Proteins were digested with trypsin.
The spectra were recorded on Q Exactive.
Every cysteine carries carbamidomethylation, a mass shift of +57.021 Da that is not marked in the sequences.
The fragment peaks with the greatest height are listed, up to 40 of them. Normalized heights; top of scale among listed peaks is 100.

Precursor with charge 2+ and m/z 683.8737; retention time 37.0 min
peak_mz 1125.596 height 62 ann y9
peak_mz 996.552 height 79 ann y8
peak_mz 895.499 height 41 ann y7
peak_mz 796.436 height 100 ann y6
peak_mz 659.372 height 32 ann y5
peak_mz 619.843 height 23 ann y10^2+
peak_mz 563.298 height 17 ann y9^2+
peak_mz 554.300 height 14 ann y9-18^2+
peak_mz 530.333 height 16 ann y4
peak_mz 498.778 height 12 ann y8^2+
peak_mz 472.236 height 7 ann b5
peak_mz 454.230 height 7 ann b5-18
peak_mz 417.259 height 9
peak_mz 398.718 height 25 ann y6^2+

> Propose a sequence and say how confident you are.
GALETVHEILER, probability 99%

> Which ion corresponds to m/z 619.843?
m/z: 619.843 | Ion: y10^2+ | Description: the last 10 residues (LETVHEILER), charge 2+